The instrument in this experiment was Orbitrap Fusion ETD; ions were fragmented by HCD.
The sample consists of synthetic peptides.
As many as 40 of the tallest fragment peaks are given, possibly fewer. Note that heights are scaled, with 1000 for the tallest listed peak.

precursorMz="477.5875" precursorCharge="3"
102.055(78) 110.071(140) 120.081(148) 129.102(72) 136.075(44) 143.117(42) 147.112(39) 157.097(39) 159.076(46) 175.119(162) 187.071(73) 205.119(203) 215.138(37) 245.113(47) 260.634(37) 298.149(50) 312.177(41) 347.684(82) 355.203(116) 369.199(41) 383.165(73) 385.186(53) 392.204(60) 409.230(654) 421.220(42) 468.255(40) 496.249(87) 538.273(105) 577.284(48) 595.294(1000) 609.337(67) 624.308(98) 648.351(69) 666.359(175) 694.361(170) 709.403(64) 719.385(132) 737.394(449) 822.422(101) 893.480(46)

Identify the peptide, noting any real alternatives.
GSHTLLGAVGEPHR
Confidence in the match: 99%

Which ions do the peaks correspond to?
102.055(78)[imm(E)] 110.071(140)[imm(H)] 120.081(148)[?] 129.102(72)[VG-CO internal] 136.075(44)[?] 143.117(42)[?] 147.112(39)[?] 157.097(39)[VG internal] 159.076(46)[GE-CO internal] 175.119(162)[y1] 187.071(73)[GE internal] 205.119(203)[y3^2] 215.138(37)[TL internal] 245.113(47)[?] 260.634(37)[y4-H2O^2] 298.149(50)[y5^2] 312.177(41)[y2] 347.684(82)[y6^2] 355.203(116)[?] 369.199(41)[b8^2] 383.165(73)[b4] 385.186(53)[?] 392.204(60)[y3-NH3] 409.230(654)[y3] 421.220(42)[?] 468.255(40)[y9^2] 496.249(87)[b5] 538.273(105)[y4] 577.284(48)[y5-H2O] 595.294(1000)[y5] 609.337(67)[b6] 624.308(98)[?] 648.351(69)[b7-H2O] 666.359(175)[b7] 694.361(170)[y6] 709.403(64)[a8] 719.385(132)[b8-H2O] 737.394(449)[b8] 822.422(101)[y8] 893.480(46)[b10]

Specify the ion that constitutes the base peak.
The peak at m/z 595.294 is assigned to y5, which represents the last 5 residues (GEPHR), charge 1+.

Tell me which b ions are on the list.
b4, b5, b6, b7, b8 and b10.

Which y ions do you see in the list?
y1, y2, y3, y4, y5, y6, y8 and y9.

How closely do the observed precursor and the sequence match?
From the calculated m/z, 477.5881, an error of -1.4 ppm follows.